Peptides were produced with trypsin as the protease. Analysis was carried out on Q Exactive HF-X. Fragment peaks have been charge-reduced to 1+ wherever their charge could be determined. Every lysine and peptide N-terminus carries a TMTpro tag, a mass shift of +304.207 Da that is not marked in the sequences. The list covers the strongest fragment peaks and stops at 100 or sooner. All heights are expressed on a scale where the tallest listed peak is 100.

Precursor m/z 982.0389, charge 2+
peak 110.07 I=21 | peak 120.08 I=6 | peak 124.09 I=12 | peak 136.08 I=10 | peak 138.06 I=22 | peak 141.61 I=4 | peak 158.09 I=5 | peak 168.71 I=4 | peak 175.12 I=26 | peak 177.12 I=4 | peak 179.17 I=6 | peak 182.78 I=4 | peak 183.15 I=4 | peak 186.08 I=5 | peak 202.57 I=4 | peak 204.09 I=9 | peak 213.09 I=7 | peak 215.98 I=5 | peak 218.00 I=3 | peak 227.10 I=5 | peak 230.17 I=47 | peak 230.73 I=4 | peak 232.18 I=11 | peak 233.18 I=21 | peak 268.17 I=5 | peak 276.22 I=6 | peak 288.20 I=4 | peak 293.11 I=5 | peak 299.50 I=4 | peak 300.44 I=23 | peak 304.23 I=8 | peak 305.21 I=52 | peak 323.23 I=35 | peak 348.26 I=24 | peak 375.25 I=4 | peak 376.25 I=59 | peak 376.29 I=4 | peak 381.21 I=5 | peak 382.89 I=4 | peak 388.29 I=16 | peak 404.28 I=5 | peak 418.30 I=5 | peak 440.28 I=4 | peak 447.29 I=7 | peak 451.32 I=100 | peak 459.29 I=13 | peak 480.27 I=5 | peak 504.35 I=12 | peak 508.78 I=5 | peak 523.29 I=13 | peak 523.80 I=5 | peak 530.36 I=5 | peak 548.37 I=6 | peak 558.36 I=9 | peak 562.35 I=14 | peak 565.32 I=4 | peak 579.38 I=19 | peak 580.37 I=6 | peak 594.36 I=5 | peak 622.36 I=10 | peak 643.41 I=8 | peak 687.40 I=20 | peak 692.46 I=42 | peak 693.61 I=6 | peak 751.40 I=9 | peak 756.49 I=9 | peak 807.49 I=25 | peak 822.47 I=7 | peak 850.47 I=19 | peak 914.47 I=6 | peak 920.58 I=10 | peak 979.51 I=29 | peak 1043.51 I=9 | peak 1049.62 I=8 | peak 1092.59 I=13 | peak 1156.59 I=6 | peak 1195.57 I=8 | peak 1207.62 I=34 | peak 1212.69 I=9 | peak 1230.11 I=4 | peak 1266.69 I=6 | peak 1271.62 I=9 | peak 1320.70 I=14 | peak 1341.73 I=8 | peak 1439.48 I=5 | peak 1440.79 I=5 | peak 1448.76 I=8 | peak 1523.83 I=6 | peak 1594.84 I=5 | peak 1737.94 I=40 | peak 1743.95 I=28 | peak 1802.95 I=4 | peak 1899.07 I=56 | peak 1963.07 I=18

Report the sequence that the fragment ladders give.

For precursor m/z 982.0389 and charge 2+: neutral mass 1962.063 Da.

With water plus a proton (19.018) as the starting point, the y ladder from the C-terminus reads:
y1 451.32: +432.30 = K(+304.21)
y2 579.38: +128.06 = Q
y3 692.46: +113.08 = L/I
y4 807.49: +115.03 = D
y5 920.58: +113.09 = L/I
y6 1049.62: +129.04 = E
y7 1212.69: +163.07 = Y
y8 1341.73: +129.04 = E
y9 1440.79: +99.06 = V
From the last y ion up to MH+: 522.28 = tentatively A + M(+15.99), or M + S, after taking off the terminal +304.21, order unknown

The b-ion series, read from the N-terminus, with a start of 1.007 (one proton):
b1 376.25: +375.24 = A with the terminal +304.21
b2 523.29: +147.04 = M(+15.99)
b3 622.36: +99.07 = V
b4 751.40: +129.04 = E
b5 914.47: +163.07 = Y
b6 1043.51: +129.04 = E
b7 1156.59: +113.08 = L/I
b8 1271.62: +115.03 = D
Whole peptide (MH+, less water) minus the last b ion: 673.44 = residues left unassigned

The spectrum matches AM(+15.99)VEYEIDLQK, whose calculated mass is 1962.063 Da. Note that the steps do not separate L from I.

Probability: 99%
Ion assignments: {"136.08": "imm Y", "305.21": "cleaved tag", "348.26": "a1", "376.25": "b1", "451.32": "y1", "459.29": "b2-CH4SO", "523.29": "b2", "558.36": "b3-CH4SO", "562.35": "y2-NH3", "579.38": "y2", "594.36": "a3", "622.36": "b3", "687.40": "b4-CH4SO", "692.46": "y3", "751.40": "b4", "807.49": "y4", "850.47": "b5-CH4SO", "914.47": "b5", "920.58": "y5", "979.51": "b6-CH4SO", "1043.51": "b6", "1049.62": "y6", "1092.59": "b7-CH4SO", "1156.59": "b7", "1207.62": "b8-CH4SO", "1212.69": "y7", "1271.62": "b8", "1320.70": "b9-CH4SO", "1341.73": "y8", "1440.79": "y9", "1448.76": "b10-CH4SO", "1523.83": "y10-CH4SO", "1963.07": "parent"}